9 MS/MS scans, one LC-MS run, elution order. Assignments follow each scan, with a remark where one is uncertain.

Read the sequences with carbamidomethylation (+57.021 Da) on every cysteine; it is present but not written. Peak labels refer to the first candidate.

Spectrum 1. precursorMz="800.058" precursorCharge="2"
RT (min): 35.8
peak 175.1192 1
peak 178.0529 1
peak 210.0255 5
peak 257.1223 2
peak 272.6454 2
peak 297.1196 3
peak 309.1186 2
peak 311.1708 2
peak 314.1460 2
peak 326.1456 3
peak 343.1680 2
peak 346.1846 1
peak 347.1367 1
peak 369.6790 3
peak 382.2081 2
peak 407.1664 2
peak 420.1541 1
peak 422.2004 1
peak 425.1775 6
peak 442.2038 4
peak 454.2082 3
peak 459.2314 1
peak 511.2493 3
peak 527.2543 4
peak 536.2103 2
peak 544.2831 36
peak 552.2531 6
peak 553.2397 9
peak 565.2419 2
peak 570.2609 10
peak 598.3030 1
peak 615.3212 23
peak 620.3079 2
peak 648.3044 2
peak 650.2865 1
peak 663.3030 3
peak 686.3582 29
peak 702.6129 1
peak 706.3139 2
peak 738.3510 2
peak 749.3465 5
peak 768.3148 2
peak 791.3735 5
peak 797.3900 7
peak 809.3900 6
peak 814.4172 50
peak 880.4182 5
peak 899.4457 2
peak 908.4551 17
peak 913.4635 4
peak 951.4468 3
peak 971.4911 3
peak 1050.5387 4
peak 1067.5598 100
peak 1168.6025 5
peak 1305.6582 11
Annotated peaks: nothing assigned
Putative IDs: unassigned

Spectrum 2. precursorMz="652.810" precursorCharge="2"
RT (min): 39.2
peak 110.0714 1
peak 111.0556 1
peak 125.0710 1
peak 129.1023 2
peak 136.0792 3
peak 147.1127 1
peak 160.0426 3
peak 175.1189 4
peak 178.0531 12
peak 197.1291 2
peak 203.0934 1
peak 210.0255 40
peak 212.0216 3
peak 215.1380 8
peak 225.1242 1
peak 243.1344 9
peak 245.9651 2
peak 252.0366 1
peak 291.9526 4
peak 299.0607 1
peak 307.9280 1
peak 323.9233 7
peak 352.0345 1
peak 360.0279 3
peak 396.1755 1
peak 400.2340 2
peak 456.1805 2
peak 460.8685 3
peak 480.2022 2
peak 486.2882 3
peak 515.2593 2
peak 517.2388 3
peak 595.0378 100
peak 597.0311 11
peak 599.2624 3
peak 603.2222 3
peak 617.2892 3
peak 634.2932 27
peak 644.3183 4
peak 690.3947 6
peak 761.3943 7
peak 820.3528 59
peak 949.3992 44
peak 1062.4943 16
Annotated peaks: nothing assigned
Putative IDs: no peptide assigned

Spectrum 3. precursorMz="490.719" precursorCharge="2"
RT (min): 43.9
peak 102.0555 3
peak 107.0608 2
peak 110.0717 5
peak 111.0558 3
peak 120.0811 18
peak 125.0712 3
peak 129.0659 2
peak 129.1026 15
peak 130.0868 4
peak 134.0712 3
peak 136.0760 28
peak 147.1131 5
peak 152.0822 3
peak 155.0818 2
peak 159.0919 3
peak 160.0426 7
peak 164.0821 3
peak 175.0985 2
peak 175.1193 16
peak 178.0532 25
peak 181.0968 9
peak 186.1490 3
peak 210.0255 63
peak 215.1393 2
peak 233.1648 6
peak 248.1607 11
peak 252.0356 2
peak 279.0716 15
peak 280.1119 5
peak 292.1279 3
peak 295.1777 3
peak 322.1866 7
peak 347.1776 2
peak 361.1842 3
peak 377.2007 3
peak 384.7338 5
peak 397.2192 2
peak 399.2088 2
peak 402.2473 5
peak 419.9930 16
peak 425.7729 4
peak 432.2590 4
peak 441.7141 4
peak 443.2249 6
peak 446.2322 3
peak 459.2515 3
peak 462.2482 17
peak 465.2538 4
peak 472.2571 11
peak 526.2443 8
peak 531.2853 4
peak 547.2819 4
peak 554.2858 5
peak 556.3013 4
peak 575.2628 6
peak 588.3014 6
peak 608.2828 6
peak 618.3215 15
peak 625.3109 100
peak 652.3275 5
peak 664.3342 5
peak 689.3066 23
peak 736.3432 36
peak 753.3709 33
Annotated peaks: 175.1193 = y1, 322.1866 = y2, 526.2443 = y4, 689.3066 = y5, 292.1279 = b2, 462.2482 = y4-CH4SO, 625.3109 = y5-CH4SO, 753.3709 = y6-CH4SO, 120.0811 = imm. F, 136.0760 = imm. Y
Putative IDs:
1. YQYGM[+15.9949]FR (about even)

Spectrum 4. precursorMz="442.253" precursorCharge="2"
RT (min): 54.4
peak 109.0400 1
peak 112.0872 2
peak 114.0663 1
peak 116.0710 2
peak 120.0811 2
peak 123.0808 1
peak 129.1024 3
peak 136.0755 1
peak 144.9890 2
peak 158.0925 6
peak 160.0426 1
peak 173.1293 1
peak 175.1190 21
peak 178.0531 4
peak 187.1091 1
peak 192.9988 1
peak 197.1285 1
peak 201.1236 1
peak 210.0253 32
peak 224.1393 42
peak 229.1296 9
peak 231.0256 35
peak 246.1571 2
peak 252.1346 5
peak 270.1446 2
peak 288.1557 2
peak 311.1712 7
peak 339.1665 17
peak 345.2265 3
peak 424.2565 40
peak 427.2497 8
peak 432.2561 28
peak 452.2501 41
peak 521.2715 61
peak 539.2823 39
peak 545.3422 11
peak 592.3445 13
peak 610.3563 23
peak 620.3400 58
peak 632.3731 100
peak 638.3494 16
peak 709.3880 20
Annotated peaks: nothing assigned
Putative IDs: none found

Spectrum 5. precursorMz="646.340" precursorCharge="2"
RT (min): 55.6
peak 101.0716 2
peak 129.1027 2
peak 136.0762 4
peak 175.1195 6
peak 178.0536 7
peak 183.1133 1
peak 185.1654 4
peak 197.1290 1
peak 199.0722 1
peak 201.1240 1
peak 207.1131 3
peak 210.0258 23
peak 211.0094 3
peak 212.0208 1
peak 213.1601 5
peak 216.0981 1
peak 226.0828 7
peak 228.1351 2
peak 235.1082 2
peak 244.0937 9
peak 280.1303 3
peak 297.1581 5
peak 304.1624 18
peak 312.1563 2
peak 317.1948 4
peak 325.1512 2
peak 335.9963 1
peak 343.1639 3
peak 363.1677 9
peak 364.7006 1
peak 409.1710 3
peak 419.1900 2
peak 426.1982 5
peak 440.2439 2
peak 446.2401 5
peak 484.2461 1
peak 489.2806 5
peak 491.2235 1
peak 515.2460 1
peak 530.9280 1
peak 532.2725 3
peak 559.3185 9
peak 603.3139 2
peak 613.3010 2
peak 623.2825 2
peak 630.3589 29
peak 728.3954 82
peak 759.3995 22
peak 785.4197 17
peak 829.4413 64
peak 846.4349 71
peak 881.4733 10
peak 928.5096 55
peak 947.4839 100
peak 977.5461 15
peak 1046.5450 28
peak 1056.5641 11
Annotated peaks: 175.1195 = y1, 304.1624 = y2, 419.1900 = y3, 532.2725 = y4, 728.3954 = y6, 364.7006 = y6++, 829.4413 = y7, 928.5096 = y8, 1056.5641 = y9, 235.1082 = b2, 363.1677 = b3, 759.3995 = b7, 515.2460 = y4-NH3, 207.1131 = a2, 183.1133 = internal VT-H2O, 185.1654 = internal VI-CO, 197.1290 = internal PV, 201.1240 = internal VT, 213.1601 = internal VI, 228.1351 = internal QV, 101.0716 = imm. Q, 136.0762 = imm. Y
Putative IDs:
1. YAQVTPVIDER at M+1 (highly likely)
Apparently also in the isolation window: ENVTSEALEAAR/2 at m/z 645.32, with 244.0937 = b2, 317.1948 = y3, 343.1639 = b3, 559.3185 = y5, 630.3589 = y6, 846.4349 = y8, 947.4839 = y9, 1046.5450 = y10

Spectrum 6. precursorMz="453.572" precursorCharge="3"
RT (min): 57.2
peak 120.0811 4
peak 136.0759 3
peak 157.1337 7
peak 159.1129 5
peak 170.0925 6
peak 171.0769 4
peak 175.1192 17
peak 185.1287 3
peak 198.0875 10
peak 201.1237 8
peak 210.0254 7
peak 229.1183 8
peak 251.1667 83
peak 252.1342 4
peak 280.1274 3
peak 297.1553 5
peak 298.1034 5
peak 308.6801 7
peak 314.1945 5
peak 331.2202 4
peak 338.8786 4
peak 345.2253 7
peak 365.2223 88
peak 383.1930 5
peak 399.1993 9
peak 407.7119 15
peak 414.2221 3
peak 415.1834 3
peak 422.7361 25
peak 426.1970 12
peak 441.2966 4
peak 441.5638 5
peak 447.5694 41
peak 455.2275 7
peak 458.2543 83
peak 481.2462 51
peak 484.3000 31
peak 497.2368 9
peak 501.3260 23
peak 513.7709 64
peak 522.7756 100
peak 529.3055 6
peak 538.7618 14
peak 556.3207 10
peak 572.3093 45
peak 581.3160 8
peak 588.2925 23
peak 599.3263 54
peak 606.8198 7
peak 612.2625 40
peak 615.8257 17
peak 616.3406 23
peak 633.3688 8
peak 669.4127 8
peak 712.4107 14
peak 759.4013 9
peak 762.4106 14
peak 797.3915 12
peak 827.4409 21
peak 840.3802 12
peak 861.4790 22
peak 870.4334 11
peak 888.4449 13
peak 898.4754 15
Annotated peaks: nothing assigned
Putative IDs: unidentified

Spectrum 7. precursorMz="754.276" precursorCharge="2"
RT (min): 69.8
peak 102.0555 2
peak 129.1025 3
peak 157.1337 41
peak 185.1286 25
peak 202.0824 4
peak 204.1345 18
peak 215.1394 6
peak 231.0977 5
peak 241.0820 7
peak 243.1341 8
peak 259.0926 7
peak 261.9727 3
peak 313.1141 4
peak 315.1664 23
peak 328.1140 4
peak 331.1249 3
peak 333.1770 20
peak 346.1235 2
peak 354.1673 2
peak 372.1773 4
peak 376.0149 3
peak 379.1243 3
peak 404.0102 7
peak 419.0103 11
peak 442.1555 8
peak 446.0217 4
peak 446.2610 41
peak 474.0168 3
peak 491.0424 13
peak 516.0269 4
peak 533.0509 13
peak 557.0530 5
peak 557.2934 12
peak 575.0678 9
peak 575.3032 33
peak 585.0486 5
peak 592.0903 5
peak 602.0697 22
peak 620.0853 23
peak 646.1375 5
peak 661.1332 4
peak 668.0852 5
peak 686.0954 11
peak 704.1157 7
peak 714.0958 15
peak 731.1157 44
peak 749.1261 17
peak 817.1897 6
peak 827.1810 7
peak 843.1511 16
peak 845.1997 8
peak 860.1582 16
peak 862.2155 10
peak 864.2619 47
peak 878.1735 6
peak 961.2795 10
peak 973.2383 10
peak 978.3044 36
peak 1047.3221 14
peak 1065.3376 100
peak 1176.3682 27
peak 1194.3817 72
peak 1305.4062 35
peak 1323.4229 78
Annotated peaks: nothing assigned
Putative IDs: no confident match

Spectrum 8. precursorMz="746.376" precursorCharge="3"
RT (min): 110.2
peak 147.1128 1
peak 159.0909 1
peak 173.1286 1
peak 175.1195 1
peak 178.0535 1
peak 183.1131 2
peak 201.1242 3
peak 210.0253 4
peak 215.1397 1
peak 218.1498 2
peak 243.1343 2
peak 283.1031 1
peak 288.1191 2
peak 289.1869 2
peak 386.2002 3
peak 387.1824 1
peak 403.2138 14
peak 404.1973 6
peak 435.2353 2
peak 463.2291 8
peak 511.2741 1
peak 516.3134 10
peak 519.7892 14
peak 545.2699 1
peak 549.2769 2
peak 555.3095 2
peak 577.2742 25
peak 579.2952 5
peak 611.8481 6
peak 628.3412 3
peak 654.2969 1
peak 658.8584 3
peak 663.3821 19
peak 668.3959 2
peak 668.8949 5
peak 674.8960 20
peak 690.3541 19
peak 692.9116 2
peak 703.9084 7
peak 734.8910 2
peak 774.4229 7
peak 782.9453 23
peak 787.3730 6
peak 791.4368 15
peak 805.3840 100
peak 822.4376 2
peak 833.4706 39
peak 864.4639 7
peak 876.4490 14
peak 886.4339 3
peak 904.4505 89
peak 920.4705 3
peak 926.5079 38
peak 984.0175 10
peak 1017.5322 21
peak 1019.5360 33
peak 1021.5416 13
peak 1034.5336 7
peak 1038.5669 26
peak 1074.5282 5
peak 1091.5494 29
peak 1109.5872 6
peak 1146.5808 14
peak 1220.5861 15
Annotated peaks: nothing assigned
Putative IDs: no reliable match

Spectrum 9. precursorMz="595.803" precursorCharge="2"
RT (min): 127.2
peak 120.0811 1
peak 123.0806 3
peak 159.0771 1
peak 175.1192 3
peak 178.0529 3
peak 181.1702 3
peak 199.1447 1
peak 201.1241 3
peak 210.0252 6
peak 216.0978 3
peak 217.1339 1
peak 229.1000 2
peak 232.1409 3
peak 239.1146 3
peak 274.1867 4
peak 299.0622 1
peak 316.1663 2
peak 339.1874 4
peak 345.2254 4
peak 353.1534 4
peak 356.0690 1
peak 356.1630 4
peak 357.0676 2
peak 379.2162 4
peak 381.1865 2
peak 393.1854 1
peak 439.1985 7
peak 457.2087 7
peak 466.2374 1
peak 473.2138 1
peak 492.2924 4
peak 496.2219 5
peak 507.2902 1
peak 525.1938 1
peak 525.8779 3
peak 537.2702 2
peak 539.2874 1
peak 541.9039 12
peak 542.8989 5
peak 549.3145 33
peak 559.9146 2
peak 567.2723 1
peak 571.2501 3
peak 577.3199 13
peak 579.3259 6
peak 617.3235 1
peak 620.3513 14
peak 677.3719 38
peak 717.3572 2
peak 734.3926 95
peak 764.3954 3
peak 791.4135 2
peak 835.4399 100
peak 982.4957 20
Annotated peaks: nothing assigned
Putative IDs: none found

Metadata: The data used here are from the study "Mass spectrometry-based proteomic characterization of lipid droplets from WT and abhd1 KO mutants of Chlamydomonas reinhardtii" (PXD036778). The sample comes from Chlamydomonas reinhardtii. Sample conditions: material: isolated lipid droplets; treatment: nitrogen starvation; genotype: abhd1-1 knockout. enzyme=trypsin. MS used: Q Exactive HF.